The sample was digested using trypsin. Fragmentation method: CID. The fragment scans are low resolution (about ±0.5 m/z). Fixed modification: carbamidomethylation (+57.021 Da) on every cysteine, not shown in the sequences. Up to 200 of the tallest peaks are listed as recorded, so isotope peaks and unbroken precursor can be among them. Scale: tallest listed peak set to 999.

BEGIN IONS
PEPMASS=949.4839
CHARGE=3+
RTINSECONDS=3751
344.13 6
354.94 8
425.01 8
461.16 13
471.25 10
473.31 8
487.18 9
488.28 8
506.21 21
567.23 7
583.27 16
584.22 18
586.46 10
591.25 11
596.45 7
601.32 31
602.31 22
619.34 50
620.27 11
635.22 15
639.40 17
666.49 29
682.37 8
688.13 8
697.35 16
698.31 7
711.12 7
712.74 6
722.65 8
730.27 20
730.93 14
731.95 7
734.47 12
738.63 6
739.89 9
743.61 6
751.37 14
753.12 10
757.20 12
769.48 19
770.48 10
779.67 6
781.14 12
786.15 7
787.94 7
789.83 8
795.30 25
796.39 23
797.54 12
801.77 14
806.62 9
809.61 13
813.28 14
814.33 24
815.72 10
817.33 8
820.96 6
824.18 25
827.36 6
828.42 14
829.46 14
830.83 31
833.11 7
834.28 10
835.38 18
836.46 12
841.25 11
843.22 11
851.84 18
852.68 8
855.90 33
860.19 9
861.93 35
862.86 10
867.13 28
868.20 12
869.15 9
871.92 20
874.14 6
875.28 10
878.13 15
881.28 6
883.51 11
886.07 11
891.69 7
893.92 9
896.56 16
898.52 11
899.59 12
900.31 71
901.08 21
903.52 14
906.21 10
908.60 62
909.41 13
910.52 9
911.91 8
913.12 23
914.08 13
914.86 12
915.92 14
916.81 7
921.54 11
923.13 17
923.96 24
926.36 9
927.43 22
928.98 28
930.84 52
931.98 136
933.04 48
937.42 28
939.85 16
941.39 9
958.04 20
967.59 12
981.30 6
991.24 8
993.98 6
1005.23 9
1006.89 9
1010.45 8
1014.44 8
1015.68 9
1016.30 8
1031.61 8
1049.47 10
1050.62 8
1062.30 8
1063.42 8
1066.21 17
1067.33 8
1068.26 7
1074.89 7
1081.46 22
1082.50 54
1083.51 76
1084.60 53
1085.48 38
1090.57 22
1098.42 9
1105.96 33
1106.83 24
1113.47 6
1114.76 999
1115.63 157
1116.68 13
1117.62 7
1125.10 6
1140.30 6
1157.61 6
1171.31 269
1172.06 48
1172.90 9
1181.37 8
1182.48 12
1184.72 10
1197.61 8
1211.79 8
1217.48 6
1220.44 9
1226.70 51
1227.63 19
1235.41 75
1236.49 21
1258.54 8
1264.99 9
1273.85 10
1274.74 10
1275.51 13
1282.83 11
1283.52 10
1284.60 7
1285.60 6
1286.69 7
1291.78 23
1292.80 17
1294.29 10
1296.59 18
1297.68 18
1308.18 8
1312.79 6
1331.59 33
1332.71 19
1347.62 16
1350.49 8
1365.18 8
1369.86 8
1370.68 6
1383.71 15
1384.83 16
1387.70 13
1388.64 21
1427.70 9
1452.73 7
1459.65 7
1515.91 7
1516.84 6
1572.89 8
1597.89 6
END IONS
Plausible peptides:
- YTIQLPTDVNEIKPGQDVTVTTDNGK - 99%
Modifications: none
Monoisotopic mass: 2845.4345 Da
Mass error: -1.6 ppm
Observed mass: 2845.430 Da
Peak labels: 506.21 b4 | 601.32 b5-H2O | 619.34 b5 | 620.27 b5 M+1 | 666.49 y13++ | 730.27 y14++ | 908.60 y17++ | 1114.76 y21++ | 1171.31 y22++ | 1235.41 y23++ | 1291.78 y24++ | 1331.59 y13 | 1332.71 y13 M+1